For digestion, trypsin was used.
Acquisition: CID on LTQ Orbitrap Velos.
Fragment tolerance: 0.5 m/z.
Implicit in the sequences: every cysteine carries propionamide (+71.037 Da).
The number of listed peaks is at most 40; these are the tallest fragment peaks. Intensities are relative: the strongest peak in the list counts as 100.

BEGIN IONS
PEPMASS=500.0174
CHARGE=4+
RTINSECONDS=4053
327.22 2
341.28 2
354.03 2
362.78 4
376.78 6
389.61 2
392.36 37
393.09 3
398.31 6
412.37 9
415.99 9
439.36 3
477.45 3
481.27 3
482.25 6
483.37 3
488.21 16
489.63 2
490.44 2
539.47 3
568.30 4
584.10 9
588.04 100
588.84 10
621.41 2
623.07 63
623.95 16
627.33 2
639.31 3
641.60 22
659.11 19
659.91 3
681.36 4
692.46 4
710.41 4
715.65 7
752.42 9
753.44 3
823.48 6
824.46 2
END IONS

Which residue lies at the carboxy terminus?
Residue: lysine (K).

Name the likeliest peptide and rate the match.
#1 MGHIELAAPVTHIWFFK - 0.99

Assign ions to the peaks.
627.33 y4, 539.47 y8²⁺, 588.04 y9²⁺, 392.36 y9³⁺, 415.99 y10³⁺, 659.11 y11²⁺, 715.65 y12²⁺, 568.30 b5, 681.36 b6, 752.42 b7, 823.48 b8, 412.37 b8²⁺, 623.07 y16³⁺ or y10²⁺, 753.44 b7+i, 824.46 b8+i